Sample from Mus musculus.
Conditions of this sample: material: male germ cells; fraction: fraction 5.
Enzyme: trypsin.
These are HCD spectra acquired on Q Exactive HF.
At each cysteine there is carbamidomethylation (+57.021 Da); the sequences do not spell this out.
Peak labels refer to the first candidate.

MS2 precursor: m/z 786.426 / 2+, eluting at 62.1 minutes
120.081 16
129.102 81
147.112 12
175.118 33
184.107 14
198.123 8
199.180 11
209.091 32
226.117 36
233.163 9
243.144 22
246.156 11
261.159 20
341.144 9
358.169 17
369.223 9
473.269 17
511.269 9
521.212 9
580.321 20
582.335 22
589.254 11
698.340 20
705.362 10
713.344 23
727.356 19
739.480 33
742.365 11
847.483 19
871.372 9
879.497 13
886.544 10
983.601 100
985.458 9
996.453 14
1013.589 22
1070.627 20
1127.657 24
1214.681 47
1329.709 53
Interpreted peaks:
m/z 175.118: y1 +R
m/z 739.480: y7
m/z 886.544: y8 +F
m/z 983.601: y9 +P
m/z 1070.627: y10 +S
m/z 1127.657: y11 +G
m/z 1214.681: y12 +S
m/z 1329.709: y13 +D
m/z 243.144: b2 +NK
m/z 358.169: b3 +D
m/z 589.254: b6 +SGS
m/z 226.117: b2-NH3
m/z 341.144: b3-NH3
m/z 120.081: Imm-F
Peptide call: NKDSGSPFPAAVILR
Match confidence: 99%
Formula: C70H114N20O21
From protein: Lymphokine-activated killer T-cell-originated protein kinase (Pbk, Q9JJ78)
Position in protein: 130-144